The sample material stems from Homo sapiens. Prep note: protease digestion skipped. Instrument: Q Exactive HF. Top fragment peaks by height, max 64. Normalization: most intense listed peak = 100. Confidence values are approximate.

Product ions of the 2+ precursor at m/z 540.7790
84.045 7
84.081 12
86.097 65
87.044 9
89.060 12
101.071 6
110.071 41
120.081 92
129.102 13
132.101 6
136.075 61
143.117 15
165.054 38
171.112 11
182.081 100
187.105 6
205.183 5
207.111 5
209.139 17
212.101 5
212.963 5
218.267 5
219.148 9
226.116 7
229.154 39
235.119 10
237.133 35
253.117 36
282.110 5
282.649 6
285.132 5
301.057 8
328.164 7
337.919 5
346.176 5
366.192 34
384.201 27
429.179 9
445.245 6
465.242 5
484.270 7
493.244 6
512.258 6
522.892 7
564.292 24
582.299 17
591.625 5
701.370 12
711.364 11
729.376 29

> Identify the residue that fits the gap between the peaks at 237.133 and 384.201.
Measured gap 147.068 versus residue mass 147.068: a match to phenylalanine (F).

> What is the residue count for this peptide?
Number of residues: 9.

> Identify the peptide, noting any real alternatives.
{"HVFPTFVAY": "99%"}

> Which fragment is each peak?
182.081: y1, 120.081: imm F, 136.075: imm Y, 110.071: imm H, 253.117: y2, 237.133: b2, 366.192: b3-H2O, 729.376: b6, 384.201: b3, 564.292: b5-H2O, 582.299: b5, 209.139: a2, 143.117: int VA-CO, 701.370: a6, 171.112: int VA, 711.364: b6-H2O, 328.164: int FPT-H2O, 445.245: int VFPT, 493.244: int FPTF, 282.649: b5-H2O²⁺, 346.176: int FPT

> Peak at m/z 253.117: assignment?
Assignment for m/z 253.117: y2, i.e. the last 2 residues (AY), charge 1+.

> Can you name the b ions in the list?
b2, b3, b5 and b6.

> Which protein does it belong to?
Transmembrane and coiled-coil domain-containing protein 3 (TMCO3, Q6UWJ1), residues 566 to 574.